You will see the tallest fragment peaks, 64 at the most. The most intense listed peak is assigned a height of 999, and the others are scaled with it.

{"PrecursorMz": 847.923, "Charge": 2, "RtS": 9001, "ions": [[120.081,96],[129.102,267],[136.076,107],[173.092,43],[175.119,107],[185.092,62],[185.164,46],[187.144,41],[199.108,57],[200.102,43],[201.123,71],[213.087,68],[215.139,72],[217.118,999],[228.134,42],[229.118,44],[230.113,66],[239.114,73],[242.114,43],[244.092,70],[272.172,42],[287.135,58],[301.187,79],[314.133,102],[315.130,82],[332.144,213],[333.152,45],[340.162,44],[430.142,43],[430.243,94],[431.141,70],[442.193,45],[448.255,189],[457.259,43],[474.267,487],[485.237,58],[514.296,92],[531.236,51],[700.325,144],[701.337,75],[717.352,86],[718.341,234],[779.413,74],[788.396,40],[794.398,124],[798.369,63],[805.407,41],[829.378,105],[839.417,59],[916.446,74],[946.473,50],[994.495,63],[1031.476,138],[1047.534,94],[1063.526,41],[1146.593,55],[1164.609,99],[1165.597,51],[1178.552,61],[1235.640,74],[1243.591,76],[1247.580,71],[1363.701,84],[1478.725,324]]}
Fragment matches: 217.118 -> y2 +PT; 332.144 -> y3 +D; 531.236 -> y5 +AQ; 701.337 -> y7 +GL; 916.446 -> y9 +SQ; 1247.580 -> y12 +PSF; 173.092 -> b2 +AT; 301.187 -> b3 +K; 448.255 -> b4 +F; 779.413 -> b7 +PSF; 994.495 -> b9 +SQ; 1164.609 -> b11 +GL; 1235.640 -> b12 +A; 1363.701 -> b13 +Q; 1478.725 -> b14 +D; 788.396 -> b15++ +P; 199.108 -> y2-H2O; 314.133 -> y3-H2O; 442.193 -> y4-H2O; 430.243 -> b4-H2O; 1146.593 -> b11-H2O; 839.417 -> precursor-NH3++; 185.092 -> int. PS; 200.102 -> int. AQ; 213.087 -> int. DP; 244.092 -> int. QD; 315.130 -> int. AQD; 474.267 -> int. TKFP; 120.081 -> F immonium
Assignment: ATKFPSFSQGLAQDPT
Conf.: high, 99%
Other contenders: nothing close
Bond coverage: 10 of 15 | Peptide ends: one end was not made by the enzyme | Order not fixed by the main ion series: A1-T2, P5-F7, S8-Q9, G10-L11

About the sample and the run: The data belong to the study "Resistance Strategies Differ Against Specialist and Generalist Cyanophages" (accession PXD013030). The sample: organism: Synechococcus; treatment: cyanophage infection. The protein sample was treated with trypsin for digestion. MS2 spectra: HCD, acquired on Q Exactive.